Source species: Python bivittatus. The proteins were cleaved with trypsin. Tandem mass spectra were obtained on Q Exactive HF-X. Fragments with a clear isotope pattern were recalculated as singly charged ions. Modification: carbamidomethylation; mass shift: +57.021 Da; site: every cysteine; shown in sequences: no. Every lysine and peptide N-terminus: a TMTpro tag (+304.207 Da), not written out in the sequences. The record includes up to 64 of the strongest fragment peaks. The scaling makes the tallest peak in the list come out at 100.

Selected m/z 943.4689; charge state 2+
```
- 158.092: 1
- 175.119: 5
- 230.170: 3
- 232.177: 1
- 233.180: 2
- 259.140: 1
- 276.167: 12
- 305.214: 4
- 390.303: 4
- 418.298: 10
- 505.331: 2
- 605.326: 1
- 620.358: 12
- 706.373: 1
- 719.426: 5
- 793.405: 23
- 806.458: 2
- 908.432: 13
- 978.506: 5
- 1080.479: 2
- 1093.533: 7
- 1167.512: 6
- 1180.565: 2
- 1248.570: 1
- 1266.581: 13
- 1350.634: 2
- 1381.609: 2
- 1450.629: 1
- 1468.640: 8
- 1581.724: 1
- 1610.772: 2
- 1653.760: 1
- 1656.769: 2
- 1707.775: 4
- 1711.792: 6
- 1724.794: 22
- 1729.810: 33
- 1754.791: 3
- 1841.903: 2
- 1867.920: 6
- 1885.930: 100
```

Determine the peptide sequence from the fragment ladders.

The precursor ion at m/z 943.4689 carries charge 2+, so its neutral mass is 1884.923 Da.

Beginning at water plus a proton (19.018), read the y ions from the C-terminus:
y1 175.119: +156.101 = R
y2 276.167: +101.048 = T
y ion 605.326: +329.159 = residues not identified by this step
y ion 706.373: +101.047 = T
y ion 793.405: +87.032 = S
y ion 908.432: +115.027 = D
y ion 1080.479: +172.047 = tentatively D + G, order unknown
y ion 1167.512: +87.033 = S
y ion 1266.581: +99.069 = V
y ion 1381.609: +115.028 = D
y ion 1468.640: +87.031 = S
Taking the last y ion from MH+ leaves 417.29 = L/I with the terminal +304.21

We read the b series from the N-terminus, starting from a proton (1.007):
b1 418.298: +417.291 = L/I with the terminal +304.21
b2 505.331: +87.033 = S
b3 620.358: +115.027 = D
b4 719.426: +99.068 = V
b5 806.458: +87.032 = S
b7 978.506: +172.048 = tentatively D + G, order unknown
b8 1093.533: +115.027 = D
b9 1180.565: +87.032 = S
b ion 1610.772: +430.207 = residues not identified by this step
Last b ion to whole peptide (MH+, less water): 257.15 = tentatively R + T, order unknown

What the steps support is LSDVS[gap 172.048]DST[gap 329.159]TR; they leave the rest open. Leu and Ile weigh the same, so both are written L.

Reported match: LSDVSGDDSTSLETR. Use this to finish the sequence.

GD accounts for the 172.048 gap (calc. 172.048).
SLE accounts for the 329.159 gap (calc. 329.159).
The peptide's calculated mass is 1884.924 Da.

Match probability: 99%
Annotation:
p 1885.930
y7 793.405
y12 1266.581
y8 908.432
b3 620.358
y2 276.167
b1 418.298
y14 1468.640
b8 1093.533
y11 1167.512
b4 719.426
b7 978.506
y1 175.119
intact tag 305.214
a1 390.303
y10 1080.479
b2 505.331
b5 806.458
y13 1381.609
b13 1610.772
b11-H2O 1350.634
b9 1180.565
y2-NH3 259.140
y5 605.326
y1-NH3 158.092
y14-H2O 1450.629
y6 706.373
y12-H2O 1248.570